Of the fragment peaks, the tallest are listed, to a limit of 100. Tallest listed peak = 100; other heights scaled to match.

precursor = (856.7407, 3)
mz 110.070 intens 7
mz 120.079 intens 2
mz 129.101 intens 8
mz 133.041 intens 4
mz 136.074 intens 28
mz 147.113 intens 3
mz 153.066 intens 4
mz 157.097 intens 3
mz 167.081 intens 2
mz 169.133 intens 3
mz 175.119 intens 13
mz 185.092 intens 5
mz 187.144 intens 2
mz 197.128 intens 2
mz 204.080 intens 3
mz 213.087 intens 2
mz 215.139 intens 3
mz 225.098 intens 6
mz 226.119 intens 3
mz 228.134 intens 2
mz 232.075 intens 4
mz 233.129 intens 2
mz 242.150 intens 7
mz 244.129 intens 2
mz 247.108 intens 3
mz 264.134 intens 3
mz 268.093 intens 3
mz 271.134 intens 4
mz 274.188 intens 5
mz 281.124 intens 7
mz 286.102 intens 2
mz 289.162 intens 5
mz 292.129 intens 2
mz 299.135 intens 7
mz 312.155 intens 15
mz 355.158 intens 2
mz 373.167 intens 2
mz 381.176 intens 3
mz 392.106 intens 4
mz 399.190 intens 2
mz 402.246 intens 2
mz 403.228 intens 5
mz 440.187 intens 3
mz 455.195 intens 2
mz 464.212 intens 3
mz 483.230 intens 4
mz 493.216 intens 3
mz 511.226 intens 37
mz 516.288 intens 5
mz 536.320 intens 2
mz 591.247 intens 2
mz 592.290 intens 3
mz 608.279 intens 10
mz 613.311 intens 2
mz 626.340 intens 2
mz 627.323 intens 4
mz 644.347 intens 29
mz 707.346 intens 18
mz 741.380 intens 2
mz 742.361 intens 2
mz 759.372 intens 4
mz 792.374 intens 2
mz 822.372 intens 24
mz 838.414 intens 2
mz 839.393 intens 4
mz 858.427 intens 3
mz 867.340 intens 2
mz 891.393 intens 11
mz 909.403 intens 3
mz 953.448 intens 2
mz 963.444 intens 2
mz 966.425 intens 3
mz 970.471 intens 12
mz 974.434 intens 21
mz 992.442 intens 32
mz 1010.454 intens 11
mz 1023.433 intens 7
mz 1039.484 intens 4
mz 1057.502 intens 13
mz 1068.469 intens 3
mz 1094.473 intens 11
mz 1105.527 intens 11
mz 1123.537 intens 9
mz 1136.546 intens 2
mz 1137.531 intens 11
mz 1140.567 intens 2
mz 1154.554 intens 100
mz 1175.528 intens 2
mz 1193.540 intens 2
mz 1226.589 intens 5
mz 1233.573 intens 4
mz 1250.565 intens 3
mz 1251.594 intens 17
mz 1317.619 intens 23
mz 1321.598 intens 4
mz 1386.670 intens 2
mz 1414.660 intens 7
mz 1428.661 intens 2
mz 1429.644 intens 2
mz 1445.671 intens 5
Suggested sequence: HSTNAPVDSTLQYPSNPDQNLNR (very high, 99%)
Formula: C107H166N34O40 | Matched intensity: 77% | Cleavages seen: 19 of 22 | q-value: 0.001 | Precursor neutral mass: 2567.200 Da
Labelled peaks: 110.070 [imm H], 136.074 [imm Y], 157.097 [internal PS-CO], 167.081 [internal PS-H2O], 169.133 [internal PV-CO], 175.119 [y1], 185.092 [internal PS], 187.144 [internal TL-CO], 197.128 [internal PV], 213.087 [internal PD], 215.139 [internal TL], 225.098 [b2], 228.134 [internal NL], 242.150 [internal LQ], 247.108 [b5-H2O 2+], 264.134 [internal QY-CO], 281.124 [internal PSN-H2O], 289.162 [y2], 292.129 [internal QY], 299.135 [internal PSN], 312.155 [internal PVD], 399.190 [internal PVDS], 402.246 [y3], 440.187 [b4], 483.230 [a5], 493.216 [b5-H2O], 511.226 [b5], 516.288 [y4], 591.247 [b6-NH3], 608.279 [b6], 627.323 [y5-NH3], 644.347 [y5], 707.346 [b7], 759.372 [y6], 822.372 [b8], 838.414 [y7-H2O], 839.393 [y7-NH3], 891.393 [b9-H2O], 909.403 [b9], 953.448 [y8-NH3], 970.471 [y8], 992.442 [b10-H2O], 1010.454 [b10], 1039.484 [y9-H2O], 1057.502 [y9], 1105.527 [b11-H2O], 1123.537 [b11], 1136.546 [y10-H2O], 1137.531 [y10-NH3], 1154.554 [y10], 1251.594 [b12], 1317.619 [y11], 1386.670 [a13], 1414.660 [b13], 1428.661 [y12-NH3], 1445.671 [y12]

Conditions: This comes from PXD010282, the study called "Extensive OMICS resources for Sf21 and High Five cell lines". Species in the dataset: Spodoptera frugiperda and Trichoplusia ni. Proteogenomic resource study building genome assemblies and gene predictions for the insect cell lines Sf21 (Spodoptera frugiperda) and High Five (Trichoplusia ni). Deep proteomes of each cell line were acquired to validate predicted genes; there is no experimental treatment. Experimental condition: strain: Sf21; material: cells; extract: tryptic peptides, high pH reversed-phase prefractionated; method: MaxQuant Andromeda peak list, HCD FTMS. Proteins were subjected to digestion with trypsin. Fragment m/z values are singly charged equivalents where a charge could be assigned, and as recorded otherwise.